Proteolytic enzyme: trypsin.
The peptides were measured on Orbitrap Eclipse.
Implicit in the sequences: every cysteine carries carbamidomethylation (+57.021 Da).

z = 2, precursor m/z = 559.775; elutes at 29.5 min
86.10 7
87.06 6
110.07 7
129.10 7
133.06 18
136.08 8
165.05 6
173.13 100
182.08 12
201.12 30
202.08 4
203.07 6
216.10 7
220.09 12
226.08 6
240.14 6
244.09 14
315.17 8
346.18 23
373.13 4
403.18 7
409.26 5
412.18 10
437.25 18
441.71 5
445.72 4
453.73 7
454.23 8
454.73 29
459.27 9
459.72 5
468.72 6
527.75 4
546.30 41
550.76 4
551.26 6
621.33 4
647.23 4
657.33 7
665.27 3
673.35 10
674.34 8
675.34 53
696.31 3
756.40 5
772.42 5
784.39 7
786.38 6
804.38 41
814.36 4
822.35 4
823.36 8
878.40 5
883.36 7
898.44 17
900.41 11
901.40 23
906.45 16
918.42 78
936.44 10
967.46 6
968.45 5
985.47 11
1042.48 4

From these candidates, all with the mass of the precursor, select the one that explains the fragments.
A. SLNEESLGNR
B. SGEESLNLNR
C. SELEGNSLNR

A - SLNEESLGNR. How many b and y ions match? 9 for A, 0 for B and 0 for C.

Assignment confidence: high, 99%
Interpreted peaks: 173.13: a2, 918.42: y8, 675.34: y6, 546.30: y5, 804.38: y7, 201.12: b2, 901.40: y8-NH3, 346.18: y3, 244.09: internal NE, 459.27: y4, 315.17: b3, 657.33: y6-H2O, 216.10: internal NE-CO, 86.10: immonium L/I, 226.08: internal NE-H2O, 551.26: prec-NH3 2+, 786.38: y7-H2O, 87.06: immonium N, 459.72: y8 2+, 373.13: internal NEE